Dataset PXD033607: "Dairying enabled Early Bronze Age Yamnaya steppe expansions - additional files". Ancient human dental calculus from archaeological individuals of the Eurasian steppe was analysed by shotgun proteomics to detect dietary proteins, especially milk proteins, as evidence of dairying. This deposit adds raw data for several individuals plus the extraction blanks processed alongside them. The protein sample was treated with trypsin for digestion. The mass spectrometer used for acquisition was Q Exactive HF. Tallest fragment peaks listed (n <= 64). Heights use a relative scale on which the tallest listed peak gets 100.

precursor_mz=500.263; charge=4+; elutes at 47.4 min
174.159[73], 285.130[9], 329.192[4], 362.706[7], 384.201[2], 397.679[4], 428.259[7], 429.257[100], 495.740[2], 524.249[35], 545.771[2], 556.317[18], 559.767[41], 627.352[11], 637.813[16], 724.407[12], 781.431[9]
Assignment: HGSRGEP(ox)GPVGAVGPAGAVGPR, 35%; or something else, 65%
Assignments:
329.192	y3 +GPR
428.259	y4 +V
556.317	y6 +GA
627.352	y7 +A
724.407	y8 +P
362.706	y8^2+
781.431	y9 +G
397.679	b8^2+
495.740	b10^2+ +PV
524.249	b11^2+ +G
559.767	b12^2+ +A
637.813	b14^2+ +VG